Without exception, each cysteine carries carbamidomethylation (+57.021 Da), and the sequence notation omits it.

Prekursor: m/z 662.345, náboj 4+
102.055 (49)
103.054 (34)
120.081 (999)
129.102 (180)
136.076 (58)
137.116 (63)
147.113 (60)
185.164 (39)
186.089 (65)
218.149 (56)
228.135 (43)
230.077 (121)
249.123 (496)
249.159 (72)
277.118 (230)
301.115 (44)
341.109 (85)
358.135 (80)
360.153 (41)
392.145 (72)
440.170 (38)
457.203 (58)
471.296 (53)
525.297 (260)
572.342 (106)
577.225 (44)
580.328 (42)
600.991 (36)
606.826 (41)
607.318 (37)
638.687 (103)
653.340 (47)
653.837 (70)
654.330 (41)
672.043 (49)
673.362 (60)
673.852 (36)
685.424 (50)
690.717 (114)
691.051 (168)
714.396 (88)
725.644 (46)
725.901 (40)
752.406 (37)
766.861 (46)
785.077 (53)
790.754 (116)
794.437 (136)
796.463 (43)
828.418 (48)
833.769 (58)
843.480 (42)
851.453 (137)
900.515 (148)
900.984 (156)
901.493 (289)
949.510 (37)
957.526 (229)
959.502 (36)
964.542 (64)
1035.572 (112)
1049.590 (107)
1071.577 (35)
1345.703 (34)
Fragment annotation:
immonium E	102.055
immonium F	120.081
y1-H2O	129.102
y1	147.113
internal NA	186.089
y2	218.149
internal AGV	228.135
internal DN	230.077
a2	249.123
b2	277.118
internal DNA	301.115
internal DNAG	358.135
b3	392.145
y5	471.296
y6	572.342
b5	577.225
y12(2+)	580.328
y18(3+)	600.991
y19(3+)	638.687
y14(2+)	673.362
y7	685.424
y21(3+)	690.717
y21(3+)+i	691.051
y22(3+)	714.396
y23(3+)	752.406
y24(3+)	790.754
y16(2+)	794.437
y25(3+)	833.769
y17(2+)	851.453
y10	900.515
y18(2+)	900.984
y18(2+)+i	901.493
y19(2+)	957.526
y21(2+)	1035.572
y14	1345.703
Rank 1: FEDNAGVIVNNKGEMKGSAITGPVAK (0.99)
Theoretical neutral mass: 2645.3483 Da | Bond coverage: 17 of 25 | Protein: Large ribosomal subunit protein uL14 (RPL23, P62829) | Order not shown by the fragments: G6-V7, N11-K12, G13-E14, M15-K16, G17-A19, G22-V24

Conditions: Species: Homo sapiens. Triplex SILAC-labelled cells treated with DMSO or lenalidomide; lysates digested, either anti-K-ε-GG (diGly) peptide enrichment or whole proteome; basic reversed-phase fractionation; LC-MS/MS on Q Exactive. Recorded for this sample: extract: whole proteome; method: triplex SILAC (light/medium/heavy), basic reversed-phase fractionation, Q Exactive; silac mix: light lenalidomide 1 uM, medium lenalidomide 10 uM, heavy DMSO; fraction: 04. The method of fragmentation was HCD.